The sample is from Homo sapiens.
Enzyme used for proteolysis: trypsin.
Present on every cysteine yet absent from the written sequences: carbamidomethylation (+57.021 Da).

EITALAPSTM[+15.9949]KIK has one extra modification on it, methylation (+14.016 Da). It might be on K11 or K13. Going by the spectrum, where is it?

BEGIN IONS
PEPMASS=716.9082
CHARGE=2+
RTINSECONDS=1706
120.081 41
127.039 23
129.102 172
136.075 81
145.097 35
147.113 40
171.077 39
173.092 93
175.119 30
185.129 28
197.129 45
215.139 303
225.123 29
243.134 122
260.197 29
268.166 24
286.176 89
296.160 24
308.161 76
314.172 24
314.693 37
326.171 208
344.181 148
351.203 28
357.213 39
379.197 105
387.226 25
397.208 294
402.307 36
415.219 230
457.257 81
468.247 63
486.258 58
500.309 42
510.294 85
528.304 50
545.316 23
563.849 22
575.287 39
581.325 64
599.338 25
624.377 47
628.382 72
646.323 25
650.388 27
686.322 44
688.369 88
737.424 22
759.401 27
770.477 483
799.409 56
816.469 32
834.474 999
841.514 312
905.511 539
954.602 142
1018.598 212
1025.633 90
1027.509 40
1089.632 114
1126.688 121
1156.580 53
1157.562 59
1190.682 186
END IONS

Putting the modification on K11 matches y1 at 147.113 and y2 at 260.197; putting it on K13 does not. K11 is the site: EITALAPSTM[+15.9949]K[+14.0157]IK.

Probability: 0.90
Ions assigned: y1-18 at 129.102 | int(TA-28) at 145.097 | y1 at 147.113 | int(TA) at 173.092 | int(AL) at 185.129 | a2 at 215.139 | b2-18 at 225.123 | b2 at 243.134 | y2 at 260.197 | int(ITA-18) at 268.166 | int(ITA) at 286.176 | b3-18 at 326.171 | b3 at 344.181 | int(TALA) at 357.213 | a4 at 387.226 | b4-18 at 397.208 | y3 at 402.307 | b4 at 415.219 | a5 at 500.309 | b5-18 at 510.294 | b5 at 528.304 | y10^2+ at 545.316 | int(PSTM[+15.9949]K[+14.0157]) at 575.287 | b6-18 at 581.325 | b6 at 599.338 | y5 at 650.388 | int(PSTM[+15.9949]K[+14.0157]I) at 688.369 | y6 at 737.424 | y7-64 at 770.477 | y7-18 at 816.469 | y7 at 834.474 | y8-64 at 841.514 | y8 at 905.511 | y9-64 at 954.602 | y9 at 1018.598 | y10-64 at 1025.633 | y10 at 1089.632 | y11-64 at 1126.688 | y11 at 1190.682